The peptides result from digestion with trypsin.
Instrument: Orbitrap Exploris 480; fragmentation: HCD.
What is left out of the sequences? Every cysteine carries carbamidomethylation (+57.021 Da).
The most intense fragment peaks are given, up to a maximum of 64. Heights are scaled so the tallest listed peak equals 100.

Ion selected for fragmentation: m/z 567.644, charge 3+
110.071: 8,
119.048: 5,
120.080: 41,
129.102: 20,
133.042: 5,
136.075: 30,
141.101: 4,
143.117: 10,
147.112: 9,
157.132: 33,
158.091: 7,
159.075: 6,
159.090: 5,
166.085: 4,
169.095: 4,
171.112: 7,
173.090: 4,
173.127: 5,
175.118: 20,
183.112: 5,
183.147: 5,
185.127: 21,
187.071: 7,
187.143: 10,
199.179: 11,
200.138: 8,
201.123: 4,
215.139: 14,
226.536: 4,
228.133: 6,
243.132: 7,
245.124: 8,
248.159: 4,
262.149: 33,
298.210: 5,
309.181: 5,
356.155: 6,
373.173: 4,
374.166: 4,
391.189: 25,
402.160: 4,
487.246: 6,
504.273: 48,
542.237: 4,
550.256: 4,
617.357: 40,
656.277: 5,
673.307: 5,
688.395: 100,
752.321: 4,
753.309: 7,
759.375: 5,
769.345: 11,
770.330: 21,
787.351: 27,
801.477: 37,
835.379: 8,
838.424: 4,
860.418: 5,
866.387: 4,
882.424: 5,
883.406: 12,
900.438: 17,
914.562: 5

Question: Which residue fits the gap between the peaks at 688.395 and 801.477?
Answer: Difference 113.082, in line with leucine or isoleucine (L/I) (residue mass 113.084).

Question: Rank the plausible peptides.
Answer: ITGNTGENLLALLESR (confidence 99%)

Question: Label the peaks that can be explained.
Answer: y6 (688.395), y4 (504.273), y5 (617.357), y7 (801.477), int(LA-CO) (157.132), y2 (262.149), b8 (787.351), y3 (391.189), int(LA) (185.127), b8-NH3 (770.330), y1 (175.118), b9 (900.438), b2 (215.139), b9-NH3 (883.406), b8-H2O (769.345), a2 (187.143), y2-NH3 (245.124), int(NL-CO) (200.138), int(GE) (187.071), int(LE) (243.132), y1-NH3 (158.091), int(NL) (228.133), b5 (487.246), int(TG) (159.075), b7 (673.307), y8 (914.562), b7-NH3 (656.277), int(LLA) (298.210), b9-H2O (882.424), y5++ (309.181), int(NTGE) (402.160), y3-NH3 (374.166)

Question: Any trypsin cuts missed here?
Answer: None were missed.

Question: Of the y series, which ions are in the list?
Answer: y1, y2, y3, y4, y5, y6, y7 and y8.

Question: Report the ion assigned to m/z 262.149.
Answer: m/z 262.149 represents y2, namely the last 2 residues (SR), charge 1+.